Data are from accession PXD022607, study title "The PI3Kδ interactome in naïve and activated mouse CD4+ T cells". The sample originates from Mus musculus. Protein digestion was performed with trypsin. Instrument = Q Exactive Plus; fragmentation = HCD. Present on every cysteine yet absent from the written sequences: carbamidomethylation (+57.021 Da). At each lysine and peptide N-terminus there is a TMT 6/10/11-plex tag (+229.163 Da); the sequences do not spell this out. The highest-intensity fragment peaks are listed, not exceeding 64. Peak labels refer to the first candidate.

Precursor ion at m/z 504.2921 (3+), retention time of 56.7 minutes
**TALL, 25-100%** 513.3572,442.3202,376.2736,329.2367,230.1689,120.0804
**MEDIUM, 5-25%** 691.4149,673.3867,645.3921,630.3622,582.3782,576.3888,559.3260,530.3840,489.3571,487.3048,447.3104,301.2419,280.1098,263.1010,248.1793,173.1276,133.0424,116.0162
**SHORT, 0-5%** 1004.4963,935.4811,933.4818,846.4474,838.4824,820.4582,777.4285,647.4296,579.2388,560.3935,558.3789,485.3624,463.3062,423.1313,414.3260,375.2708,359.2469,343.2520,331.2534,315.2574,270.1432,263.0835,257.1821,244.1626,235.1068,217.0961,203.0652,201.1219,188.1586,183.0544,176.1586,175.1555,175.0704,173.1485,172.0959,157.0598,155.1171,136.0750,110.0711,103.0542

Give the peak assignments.
376.2736 -> y1 +K, 489.3571 -> y2 +L, 576.3888 -> y3 +S, 691.4149 -> y4 +D, 838.4824 -> y5 +F, 329.2367 -> b1 +V, 442.3202 -> b2 +I, 513.3572 -> b3 +A, 673.3867 -> b4 +C, 820.4582 -> b5 +F, 935.4811 -> b6 +D, 359.2469 -> y1-17, 558.3789 -> y3-18, 1004.4963 -> b7-18, 301.2419 -> a1, 414.3260 -> a2, 485.3624 -> a3, 645.3921 -> a4, 173.1276 -> internal SL-28, 175.0704 -> internal DS-28, 201.1219 -> internal SL, 203.0652 -> internal DS, 235.1068 -> internal FD-28, 263.1010 -> internal FD, 423.1313 -> internal CFD, 120.0804 -> imm. F, 133.0424 -> imm. C(cam), 230.1689 -> intact tag

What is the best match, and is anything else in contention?
VIACFDSLK, firm, 99%